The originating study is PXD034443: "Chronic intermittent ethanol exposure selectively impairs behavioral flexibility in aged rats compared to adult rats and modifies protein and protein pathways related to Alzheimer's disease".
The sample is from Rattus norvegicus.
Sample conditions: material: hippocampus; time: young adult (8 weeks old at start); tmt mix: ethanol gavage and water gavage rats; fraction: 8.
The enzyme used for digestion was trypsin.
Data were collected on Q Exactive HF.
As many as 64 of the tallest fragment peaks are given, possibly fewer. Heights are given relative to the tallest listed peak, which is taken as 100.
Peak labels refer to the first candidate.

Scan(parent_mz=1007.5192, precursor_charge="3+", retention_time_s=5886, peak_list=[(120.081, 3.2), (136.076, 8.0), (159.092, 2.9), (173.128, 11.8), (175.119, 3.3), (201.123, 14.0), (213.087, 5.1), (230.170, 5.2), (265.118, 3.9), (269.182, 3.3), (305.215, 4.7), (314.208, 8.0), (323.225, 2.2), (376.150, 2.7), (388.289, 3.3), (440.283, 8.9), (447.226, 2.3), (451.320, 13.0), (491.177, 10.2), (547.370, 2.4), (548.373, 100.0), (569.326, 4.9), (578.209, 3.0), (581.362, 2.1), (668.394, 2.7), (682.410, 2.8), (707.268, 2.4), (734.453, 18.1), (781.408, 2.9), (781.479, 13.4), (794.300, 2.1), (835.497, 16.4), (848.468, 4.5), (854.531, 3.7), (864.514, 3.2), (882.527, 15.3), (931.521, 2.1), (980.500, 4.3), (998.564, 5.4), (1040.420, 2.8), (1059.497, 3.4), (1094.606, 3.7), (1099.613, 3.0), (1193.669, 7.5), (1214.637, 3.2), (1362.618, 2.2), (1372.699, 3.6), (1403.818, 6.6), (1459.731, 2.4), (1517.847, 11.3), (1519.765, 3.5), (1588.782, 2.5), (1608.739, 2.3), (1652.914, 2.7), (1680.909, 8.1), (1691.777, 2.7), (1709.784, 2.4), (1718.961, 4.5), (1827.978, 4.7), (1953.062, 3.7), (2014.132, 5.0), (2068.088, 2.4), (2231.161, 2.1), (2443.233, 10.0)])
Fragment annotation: y1 +K(+304.21) at 451.320, y2 +P at 548.373, y3 +W at 734.453, y4 +T at 835.497, y5 +Y at 998.564, y6 +T at 1099.613, y7 +D at 1214.637, y10^2 +FSL at 781.408, b4 at 781.479, b5 +T at 882.527, b7 +PD at 1094.606, b9 +YD at 1372.699, b10 +S at 1459.731, b5-18 at 864.514, b11-18 at 1588.782, a5 at 854.531, SL-28 internal at 173.128, SL internal at 201.123, PD internal at 213.087, YT internal at 265.118, PDY internal at 376.150, PDYD internal at 491.177, PDYDS internal at 578.209, F immonium at 120.081, Y immonium at 136.076, W immonium at 159.092, intact tag at 305.215
Best candidate: (+304.21)-SLIYTPDYDSFSLDTYTWPK(+304.21) (confidence 98%)
Mods: a TMTpro tag on the N-terminus and a TMTpro tag on K20 | Theoretical neutral mass: 3019.5352 Da | Cleavages seen: 12 of 19 | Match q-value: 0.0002 | Stretches of unproven order: S1-Y4, P6-D7, Y8-D9, F11-L13